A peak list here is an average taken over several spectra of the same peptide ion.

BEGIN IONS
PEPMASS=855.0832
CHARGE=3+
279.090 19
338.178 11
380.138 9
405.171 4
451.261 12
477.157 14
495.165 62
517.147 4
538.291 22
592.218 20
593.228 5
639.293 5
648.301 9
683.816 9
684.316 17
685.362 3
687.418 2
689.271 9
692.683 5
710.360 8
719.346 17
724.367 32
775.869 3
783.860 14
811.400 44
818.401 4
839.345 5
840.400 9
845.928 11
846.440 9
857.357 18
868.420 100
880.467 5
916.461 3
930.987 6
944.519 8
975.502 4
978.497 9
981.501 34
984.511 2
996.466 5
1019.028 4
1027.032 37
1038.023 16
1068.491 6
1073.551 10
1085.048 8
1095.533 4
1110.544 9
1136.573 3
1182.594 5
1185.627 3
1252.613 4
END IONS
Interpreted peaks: 279.09 (b(2)) | 338.18 (y(2)) | 380.14 (b(3)) | 451.26 (y(3)) | 477.16 (b(4)-H2O) | 495.17 (b(4)) | 538.29 (y(4)) | 592.22 (b(5)) | 593.23 (b(5) 13C) | 689.27 (b(6)) | 724.37 (y(5)) | 811.40 (y(6)) | 839.35 (b(8)-H2O) | 857.36 (b(8)) | 868.42 (y(7)) | 981.50 (y(8)) | 1110.54 (y(9)) | 1252.61 (y(11))
Peptide: DYTDPPPAP[Oxidation]LIDAAELGSWSLYR (0.95)
Formula: C117H171N27O38
Monoisotopic mass: 2562.2278 Da
Order taken from the database: D1-Y2, P7-A8, P9-D12, Y22-R23

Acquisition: Sample source (organism): Zea mays. Fragmentation by CID.